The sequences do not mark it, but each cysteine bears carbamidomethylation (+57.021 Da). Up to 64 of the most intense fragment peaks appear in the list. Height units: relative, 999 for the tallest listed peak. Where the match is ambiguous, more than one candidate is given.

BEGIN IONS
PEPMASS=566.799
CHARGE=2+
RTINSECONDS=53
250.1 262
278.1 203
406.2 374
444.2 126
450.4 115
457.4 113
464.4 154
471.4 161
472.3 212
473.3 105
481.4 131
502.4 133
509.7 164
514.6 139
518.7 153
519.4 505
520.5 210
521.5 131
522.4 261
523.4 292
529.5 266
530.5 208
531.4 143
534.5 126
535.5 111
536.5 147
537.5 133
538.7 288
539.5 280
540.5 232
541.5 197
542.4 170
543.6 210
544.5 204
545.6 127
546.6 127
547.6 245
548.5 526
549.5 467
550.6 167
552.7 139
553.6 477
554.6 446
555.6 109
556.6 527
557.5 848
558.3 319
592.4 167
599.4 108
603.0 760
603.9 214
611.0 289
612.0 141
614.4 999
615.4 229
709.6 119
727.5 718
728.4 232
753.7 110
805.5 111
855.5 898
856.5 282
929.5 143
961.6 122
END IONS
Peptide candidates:
  NYQLPEALGK (0.99)
Formula: C51H81N13O16 | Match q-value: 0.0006 | Observed mass: 1131.583 Da
Fragment ions: 250.1 a2; 278.1 b2; 406.2 b3; 519.4 b4; 520.5 b4 isotope; 557.5 parent-H2O++; 614.4 y6; 615.4 y6 isotope; 727.5 y7; 728.4 y7 isotope; 855.5 y8; 856.5 y8 isotope; 929.5 b8

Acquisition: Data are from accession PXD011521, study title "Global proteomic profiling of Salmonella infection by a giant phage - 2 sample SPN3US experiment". Digestion was done with trypsin. Data acquired on LTQ Orbitrap Velos. Fragment m/z values are accurate only to about 0.5.